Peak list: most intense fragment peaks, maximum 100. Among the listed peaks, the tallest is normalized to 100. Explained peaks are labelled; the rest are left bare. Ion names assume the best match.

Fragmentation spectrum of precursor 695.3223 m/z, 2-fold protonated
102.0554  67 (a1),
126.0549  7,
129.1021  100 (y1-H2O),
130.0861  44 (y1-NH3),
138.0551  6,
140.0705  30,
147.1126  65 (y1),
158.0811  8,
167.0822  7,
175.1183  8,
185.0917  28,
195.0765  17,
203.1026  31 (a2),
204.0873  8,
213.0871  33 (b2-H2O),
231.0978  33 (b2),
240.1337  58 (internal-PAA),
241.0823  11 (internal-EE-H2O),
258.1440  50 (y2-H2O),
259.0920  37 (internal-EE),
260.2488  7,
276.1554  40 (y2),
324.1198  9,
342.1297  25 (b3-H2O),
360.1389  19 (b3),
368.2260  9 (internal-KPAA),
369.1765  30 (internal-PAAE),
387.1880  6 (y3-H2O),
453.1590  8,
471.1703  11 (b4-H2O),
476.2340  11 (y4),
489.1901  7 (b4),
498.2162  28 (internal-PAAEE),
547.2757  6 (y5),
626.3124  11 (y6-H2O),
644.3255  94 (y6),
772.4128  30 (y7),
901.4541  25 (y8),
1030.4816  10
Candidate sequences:
* ETEEEKPAAEEK: 99%
Theoretical neutral mass: 1388.6307 Da; Backbone bonds with an ion: 9 of 11; Protein match: Uncharacterized protein (LOC100783793, I1KZZ6); Protein positions: 111-122; Measured neutral mass: 1388.630 Da; Residues the ladder does not order: E1-T2, A9-E10

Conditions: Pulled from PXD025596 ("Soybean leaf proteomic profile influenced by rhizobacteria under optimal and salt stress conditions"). The sample material stems from Glycine max. enzyme=trypsin. Acquired on Q Exactive HF.